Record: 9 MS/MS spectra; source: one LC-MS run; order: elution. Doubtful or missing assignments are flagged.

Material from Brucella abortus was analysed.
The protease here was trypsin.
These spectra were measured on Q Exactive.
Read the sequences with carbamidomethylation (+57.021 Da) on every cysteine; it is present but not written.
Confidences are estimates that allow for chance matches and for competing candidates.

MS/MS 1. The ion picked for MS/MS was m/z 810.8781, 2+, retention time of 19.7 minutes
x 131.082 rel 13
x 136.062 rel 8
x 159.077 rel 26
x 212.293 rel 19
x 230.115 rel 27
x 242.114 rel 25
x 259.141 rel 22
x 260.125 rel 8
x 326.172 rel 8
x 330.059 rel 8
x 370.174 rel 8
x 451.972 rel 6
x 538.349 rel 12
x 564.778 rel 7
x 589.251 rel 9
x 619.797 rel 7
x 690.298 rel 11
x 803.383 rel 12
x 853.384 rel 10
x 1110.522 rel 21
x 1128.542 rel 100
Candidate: not identified

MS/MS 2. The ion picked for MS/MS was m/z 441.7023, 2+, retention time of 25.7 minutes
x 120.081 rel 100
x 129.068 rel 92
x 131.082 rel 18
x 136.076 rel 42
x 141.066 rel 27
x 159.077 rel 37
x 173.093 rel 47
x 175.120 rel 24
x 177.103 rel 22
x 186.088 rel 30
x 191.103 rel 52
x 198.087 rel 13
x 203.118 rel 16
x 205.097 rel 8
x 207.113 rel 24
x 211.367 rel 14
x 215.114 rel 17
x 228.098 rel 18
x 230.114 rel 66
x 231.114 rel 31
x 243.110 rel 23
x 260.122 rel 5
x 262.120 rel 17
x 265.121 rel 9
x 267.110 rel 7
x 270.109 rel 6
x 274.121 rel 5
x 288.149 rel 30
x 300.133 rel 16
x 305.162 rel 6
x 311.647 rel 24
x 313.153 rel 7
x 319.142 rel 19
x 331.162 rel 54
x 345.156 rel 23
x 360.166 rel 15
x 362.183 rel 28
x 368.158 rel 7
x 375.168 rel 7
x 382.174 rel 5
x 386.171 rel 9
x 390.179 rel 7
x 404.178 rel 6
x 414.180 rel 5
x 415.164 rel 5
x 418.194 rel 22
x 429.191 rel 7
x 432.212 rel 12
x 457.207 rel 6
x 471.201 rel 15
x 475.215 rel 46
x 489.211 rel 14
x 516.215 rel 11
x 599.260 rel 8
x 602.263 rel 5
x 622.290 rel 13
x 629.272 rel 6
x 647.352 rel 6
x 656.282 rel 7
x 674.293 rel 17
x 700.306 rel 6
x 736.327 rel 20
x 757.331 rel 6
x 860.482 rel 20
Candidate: GAGGFGSTGTA 0.75
Fragment assignments: 120.081 immonium F, 129.068 b2, 131.082 internal TG-CO, 141.066 internal TG-H2O, 159.077 internal TG, 173.093 y2-H2O, 177.103 internal GF-CO, 186.088 b3, 191.103 y2, 205.097 internal GF, 215.114 a4, 230.114 y3-H2O, 243.110 b4, 262.120 internal GGF, 319.142 internal GGFG, 331.162 y4-H2O, 362.183 a5, 390.179 b5, 418.194 y5-H2O, 429.191 b6-H2O, 475.215 y6-H2O, 622.290 y7-H2O, 674.293 b9-H2O, 736.327 y9-H2O

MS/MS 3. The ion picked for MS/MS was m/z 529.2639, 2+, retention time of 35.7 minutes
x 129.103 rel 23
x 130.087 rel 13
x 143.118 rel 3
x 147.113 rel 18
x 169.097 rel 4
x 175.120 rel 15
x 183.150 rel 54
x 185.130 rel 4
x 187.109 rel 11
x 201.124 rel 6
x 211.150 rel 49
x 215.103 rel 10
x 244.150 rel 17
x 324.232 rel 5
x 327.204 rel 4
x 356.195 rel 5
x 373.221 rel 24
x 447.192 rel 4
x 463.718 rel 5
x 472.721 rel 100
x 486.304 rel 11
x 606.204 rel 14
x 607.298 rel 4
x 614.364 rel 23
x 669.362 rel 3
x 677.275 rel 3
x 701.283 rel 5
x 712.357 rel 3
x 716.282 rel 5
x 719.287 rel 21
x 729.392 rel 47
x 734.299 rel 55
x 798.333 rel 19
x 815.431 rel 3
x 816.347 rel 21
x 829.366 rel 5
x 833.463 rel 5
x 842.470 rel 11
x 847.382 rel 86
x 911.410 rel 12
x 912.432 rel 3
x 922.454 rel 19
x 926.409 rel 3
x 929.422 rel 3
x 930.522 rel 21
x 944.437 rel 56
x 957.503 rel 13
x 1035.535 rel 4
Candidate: unassigned

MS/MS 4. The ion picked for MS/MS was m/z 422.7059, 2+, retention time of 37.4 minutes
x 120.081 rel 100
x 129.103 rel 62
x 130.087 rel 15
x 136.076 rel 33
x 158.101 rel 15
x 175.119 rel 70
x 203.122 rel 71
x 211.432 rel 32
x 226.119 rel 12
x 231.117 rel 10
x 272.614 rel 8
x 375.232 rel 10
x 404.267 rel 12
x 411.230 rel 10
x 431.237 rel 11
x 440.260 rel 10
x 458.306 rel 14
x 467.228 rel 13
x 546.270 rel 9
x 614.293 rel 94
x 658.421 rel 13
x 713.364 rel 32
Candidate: unknown

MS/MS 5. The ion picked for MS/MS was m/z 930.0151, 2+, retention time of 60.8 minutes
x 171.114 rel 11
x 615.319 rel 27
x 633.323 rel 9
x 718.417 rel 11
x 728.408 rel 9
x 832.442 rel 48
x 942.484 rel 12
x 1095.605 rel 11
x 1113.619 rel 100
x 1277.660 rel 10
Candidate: TPLYSALPALPTGTVTEK 0.60
Fragment assignments: 171.114 a2, 615.319 b6-H2O, 633.323 b6, 728.408 b7-H2O, 832.442 y8, 1095.605 y11-H2O, 1113.619 y11

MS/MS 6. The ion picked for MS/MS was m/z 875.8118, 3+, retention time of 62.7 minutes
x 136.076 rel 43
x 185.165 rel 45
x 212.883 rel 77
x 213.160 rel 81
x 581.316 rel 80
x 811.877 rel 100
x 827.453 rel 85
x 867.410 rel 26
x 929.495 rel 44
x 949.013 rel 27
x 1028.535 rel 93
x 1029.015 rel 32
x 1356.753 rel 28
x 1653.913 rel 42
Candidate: not identified

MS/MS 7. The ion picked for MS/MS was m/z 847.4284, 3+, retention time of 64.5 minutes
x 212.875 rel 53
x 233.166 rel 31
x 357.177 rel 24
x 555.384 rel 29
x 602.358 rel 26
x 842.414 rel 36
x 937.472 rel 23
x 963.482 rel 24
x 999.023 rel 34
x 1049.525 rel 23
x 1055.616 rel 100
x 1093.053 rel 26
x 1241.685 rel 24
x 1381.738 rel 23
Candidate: AGLDSTALECGSHWPFQQPVLVK 0.60
Fragment assignments: 357.177 b4, 555.384 y5, 1055.616 y9, 1241.685 y10

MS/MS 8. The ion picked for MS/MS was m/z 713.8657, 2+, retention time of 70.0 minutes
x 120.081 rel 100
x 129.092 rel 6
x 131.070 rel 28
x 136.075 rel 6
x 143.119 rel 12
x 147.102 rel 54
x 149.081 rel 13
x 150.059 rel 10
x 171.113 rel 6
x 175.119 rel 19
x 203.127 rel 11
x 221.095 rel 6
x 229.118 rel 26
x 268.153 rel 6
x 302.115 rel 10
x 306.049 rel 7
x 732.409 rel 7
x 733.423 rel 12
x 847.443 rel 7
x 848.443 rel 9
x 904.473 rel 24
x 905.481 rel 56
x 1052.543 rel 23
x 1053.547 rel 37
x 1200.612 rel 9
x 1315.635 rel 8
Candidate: LDFFGDTLETIR 0.85
Mods: none | Calculated monoisotopic mass: 1425.7140 Da | Order taken from the database: L1-D2, D6-I11
Fragment assignments: 120.081 immonium F, 175.119 y1, 229.118 b2, 847.443 y7, 904.473 y8

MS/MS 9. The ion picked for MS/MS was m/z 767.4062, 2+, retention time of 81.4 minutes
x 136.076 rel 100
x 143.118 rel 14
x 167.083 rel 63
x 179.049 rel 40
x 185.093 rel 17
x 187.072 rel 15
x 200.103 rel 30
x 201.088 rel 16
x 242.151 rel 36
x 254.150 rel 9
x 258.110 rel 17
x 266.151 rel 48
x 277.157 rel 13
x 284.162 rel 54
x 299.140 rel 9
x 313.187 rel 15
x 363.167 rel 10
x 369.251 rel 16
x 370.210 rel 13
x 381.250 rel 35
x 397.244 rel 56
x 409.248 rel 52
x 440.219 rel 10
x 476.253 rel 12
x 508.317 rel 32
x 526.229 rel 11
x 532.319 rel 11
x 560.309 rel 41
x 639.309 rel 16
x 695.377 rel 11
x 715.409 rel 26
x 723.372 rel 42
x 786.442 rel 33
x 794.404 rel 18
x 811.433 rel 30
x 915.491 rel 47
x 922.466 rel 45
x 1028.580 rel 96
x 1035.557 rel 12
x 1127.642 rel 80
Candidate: no peptide assigned